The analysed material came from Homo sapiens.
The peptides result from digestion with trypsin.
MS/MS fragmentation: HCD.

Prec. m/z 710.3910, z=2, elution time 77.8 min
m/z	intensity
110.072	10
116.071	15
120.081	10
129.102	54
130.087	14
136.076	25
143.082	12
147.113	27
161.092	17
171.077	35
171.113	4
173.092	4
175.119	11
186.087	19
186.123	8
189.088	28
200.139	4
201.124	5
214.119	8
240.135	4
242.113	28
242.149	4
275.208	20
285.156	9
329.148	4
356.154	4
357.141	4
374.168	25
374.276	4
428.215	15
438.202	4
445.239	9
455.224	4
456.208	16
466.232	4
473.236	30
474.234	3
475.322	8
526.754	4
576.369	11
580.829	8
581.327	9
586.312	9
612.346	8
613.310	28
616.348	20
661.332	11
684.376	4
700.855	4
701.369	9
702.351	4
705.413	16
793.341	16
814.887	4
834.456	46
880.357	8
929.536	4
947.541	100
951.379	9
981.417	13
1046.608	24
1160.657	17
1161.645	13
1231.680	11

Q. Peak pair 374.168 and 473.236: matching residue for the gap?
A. Gap: 99.068 | Match: valine (V) | Residue mass: 99.068

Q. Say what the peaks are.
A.
  147.113 y1+ +K
  275.208 y2+ +K
  374.276 y3+ +V
  475.322 y4+ +T
  576.369 y5+ +T
  705.413 y6+ +E
  834.456 y7+ +E
  947.541 y8+ +L
  1046.608 y9+ +V
  1160.657 y10+ +N
  580.829 y10++
  1231.680 y11+ +A
  616.348 y11++
  189.088 b2+ +ST
  374.168 b4+ +AN
  473.236 b5+ +V
  586.312 b6+ +L
  129.102 y1-H2O+
  130.087 y1-NH3+
  929.536 y8-H2O+
  171.077 b2-H2O+
  242.113 b3-H2O+
  356.154 b4-H2O+
  357.141 b4-NH3+
  455.224 b5-H2O+
  456.208 b5-NH3+
  161.092 a2+
  445.239 a5+
  173.092 int TA
  186.087 int AN
  186.123 int NV-CO
  201.124 int TV
  214.119 int NV
  285.156 int ANV
  581.327 y10++ 13C

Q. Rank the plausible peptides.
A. STANVLEETTVKK (firm, 99%)

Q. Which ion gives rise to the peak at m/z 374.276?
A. The ion y3+ accounts for m/z 374.276: the last 3 residues (VKK), charge 1+.

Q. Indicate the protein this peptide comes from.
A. Remodeling and spacing factor 1 (RSF1, Q96T23), residues 266 to 278.